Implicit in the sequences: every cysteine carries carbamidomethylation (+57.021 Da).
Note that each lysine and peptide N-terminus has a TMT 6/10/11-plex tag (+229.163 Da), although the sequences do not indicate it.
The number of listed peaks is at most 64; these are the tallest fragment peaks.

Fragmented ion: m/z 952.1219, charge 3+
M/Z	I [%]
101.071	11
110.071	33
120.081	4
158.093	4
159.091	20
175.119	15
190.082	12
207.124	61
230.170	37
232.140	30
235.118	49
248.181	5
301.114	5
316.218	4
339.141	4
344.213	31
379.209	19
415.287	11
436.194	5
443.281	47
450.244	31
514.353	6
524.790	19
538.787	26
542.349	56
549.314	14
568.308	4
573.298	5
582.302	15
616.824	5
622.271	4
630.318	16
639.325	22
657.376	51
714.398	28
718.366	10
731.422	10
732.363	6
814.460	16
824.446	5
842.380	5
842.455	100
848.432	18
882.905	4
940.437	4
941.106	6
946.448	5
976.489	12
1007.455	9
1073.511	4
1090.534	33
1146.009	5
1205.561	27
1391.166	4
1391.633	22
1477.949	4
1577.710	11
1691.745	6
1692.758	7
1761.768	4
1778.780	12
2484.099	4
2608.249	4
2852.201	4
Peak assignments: y1 +R (175.119), y2 +G (232.140), y3 +F (379.209), y4 +A (450.244), y5 +V (549.314), y8 +GNQ (848.432), y9 +Q (976.489), y10 +N (1090.534), y11 +D (1205.561), y12 +W (1391.633), y13 +W (1577.710), y15 +SN (1778.780), b1 +N (344.213), b2 +V (443.281), b3 +V (542.349), b4 +N[Deamidated] (657.376), b5 +G (714.398), b6 +Q (842.455), b8++ +PH (538.787), b9++ +S (582.302), b10++ +N (639.325), b11++ +W (732.363), y1-NH3 (158.093), y10-NH3 (1073.511), y15-NH3 (1761.768), b6-H2O (824.446), b9-H2O++ (573.298), b10-H2O++ (630.318), a1 (316.218), a2 (415.287), a3 (514.353), a6 (814.460), p-NH3+++ (946.448), PH-CO internal (207.124), PH internal (235.118), N[Deamidated]GQ internal (301.114), HSN internal (339.141), PHSN internal (436.194), PHSNW internal (622.271), Imm-Q (101.071), Imm-H (110.071), Imm-F (120.081), Imm-W (159.091), whole tag (230.170)
Putative IDs:
* NVVN[Deamidated]GQPHSNWWDNQGNQVAFGR 0.99
Formula: C122[13C]4H181N38[15N]O38; Calculated monoisotopic mass: 2853.3534 Da; Intensity explained: 88%; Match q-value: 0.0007; Observed mass: 2853.344 Da

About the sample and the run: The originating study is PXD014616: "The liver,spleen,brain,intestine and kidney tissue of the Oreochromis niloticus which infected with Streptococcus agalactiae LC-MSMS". Taxonomy: Oreochromis niloticus niloticus. Conditions of this sample: fraction: 10. Protease used: trypsin. MS2 spectra: HCD, acquired on Q Exactive.